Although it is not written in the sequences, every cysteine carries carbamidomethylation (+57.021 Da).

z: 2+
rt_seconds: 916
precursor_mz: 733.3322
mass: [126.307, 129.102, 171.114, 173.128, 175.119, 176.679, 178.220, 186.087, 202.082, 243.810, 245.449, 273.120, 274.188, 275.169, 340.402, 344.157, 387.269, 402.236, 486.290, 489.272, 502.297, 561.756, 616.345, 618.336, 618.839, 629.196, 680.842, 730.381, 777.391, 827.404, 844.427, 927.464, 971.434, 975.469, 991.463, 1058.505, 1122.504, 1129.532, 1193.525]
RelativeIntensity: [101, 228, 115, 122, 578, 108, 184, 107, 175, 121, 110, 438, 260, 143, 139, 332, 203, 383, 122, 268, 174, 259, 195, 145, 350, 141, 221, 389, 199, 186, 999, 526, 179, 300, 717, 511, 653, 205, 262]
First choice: ASNAMM[Oxidation]NNNDLVR
Probability correct: 0.80
Could also be: ASNAM[Oxidation]MNNNDLVR (confidence 0.20)
Same sequence; the site is what is uncertain.
From protein: Tropomodulin-1 (TMOD1, P28289)
Location: 328-340
Species: Homo sapiens
Ions assigned for the first candidate: 844.427 y7, 991.463 y8, 1122.504 y9, 175.119 y1, 927.464 y8-CH4SO, 1058.505 y9-CH4SO, 273.120 b3, 730.381 y6, 344.157 b4, 274.188 y2, 561.756 y9++, 387.269 y3, 616.345 y5, 827.404 y7-NH3, 202.082 int SN, 502.297 y4, 186.087 int NA

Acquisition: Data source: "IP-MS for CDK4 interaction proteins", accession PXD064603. organism=Homo sapiens. Sample details: strain: HEK-293T; material: cells; genotype: Flag empty vector; treatment: anti-Flag immunoprecipitation; time: 48 h after transfection; extract: Flag M2-agarose pull-down, SDS-PAGE. The protein sample was treated with trypsin for digestion. MS2 spectra: HCD, acquired on Orbitrap Fusion Lumos.